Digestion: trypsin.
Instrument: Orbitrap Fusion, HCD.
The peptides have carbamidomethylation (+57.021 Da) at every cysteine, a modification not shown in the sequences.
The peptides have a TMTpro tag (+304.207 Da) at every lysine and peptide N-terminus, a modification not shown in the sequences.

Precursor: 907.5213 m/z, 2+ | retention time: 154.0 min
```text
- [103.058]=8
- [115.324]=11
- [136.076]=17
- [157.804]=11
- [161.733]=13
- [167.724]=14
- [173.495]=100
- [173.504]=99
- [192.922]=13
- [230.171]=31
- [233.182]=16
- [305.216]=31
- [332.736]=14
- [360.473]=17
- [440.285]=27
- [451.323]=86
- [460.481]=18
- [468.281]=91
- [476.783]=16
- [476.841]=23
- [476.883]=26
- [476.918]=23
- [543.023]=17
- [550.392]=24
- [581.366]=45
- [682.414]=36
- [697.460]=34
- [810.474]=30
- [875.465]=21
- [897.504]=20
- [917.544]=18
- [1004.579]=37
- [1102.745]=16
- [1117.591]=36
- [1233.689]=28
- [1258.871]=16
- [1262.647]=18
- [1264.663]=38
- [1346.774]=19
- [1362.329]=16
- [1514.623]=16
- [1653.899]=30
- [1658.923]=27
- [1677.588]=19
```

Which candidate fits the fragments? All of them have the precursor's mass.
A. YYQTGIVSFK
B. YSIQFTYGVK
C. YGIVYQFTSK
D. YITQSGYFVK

Choice D, YITQSGYFVK. Count the b and y ions that match: 3 for A, 5 for B, 3 for C and 14 for D.

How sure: high
Explained peaks: y1 at 451.32 | y2 at 550.39 | y3 at 697.46 | y5 at 917.54 | y6 at 1004.58 | y8 at 1233.69 | y9 at 1346.77 | b1 at 468.28 | b2 at 581.37 | b3 at 682.41 | b4 at 810.47 | b5 at 897.50 | b7 at 1117.59 | b8 at 1264.66 | a1 at 440.29 | Imm-Y at 136.08 | cleaved tag at 305.22